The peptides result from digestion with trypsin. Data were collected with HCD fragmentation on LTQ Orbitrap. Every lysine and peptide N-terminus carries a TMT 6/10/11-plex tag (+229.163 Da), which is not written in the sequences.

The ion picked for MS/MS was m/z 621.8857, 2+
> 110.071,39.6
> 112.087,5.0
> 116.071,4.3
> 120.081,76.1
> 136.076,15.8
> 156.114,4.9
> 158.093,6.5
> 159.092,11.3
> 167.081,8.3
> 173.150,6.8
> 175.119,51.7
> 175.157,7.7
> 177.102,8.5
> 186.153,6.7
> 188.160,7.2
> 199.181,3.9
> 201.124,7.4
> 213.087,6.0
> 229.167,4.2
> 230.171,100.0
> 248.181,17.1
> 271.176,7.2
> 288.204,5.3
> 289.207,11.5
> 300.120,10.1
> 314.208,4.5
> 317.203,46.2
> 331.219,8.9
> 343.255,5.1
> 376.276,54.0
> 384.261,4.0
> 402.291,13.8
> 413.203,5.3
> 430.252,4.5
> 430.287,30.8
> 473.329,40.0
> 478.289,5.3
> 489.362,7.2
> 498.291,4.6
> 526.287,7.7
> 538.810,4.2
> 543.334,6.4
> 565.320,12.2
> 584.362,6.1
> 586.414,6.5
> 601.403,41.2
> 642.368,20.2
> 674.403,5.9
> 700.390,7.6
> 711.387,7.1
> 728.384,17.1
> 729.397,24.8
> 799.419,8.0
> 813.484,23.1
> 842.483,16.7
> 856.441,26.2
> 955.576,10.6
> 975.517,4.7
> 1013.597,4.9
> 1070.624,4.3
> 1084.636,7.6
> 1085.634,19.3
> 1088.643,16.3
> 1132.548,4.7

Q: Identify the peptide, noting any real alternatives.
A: SIPDSLLIR, 99%

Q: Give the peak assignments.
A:
y1	175.119
y2	288.204
y5	601.403
y7	813.484
b1	317.203
b2	430.287
b4	642.368
b5	729.397
b6	842.483
b7	955.576
y1-NH3	158.093
y2-NH3	271.176
y3-NH3	384.261
b5-H2O	711.387
a1	289.207
a2	402.291
int(PDS)	300.120
int(SLL)	314.208
int(IPDS)	413.203
int(PDSLL)	526.287
immonium R-NH3	112.087
tag ion	230.171

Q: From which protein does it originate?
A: Adenylate kinase 2, mitochondrial (AK2, P54819), residues 129 to 137.

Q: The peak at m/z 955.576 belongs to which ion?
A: The annotation at m/z 955.576 is b7, which stands for the first 7 residues (SIPDSLL), charge 1+.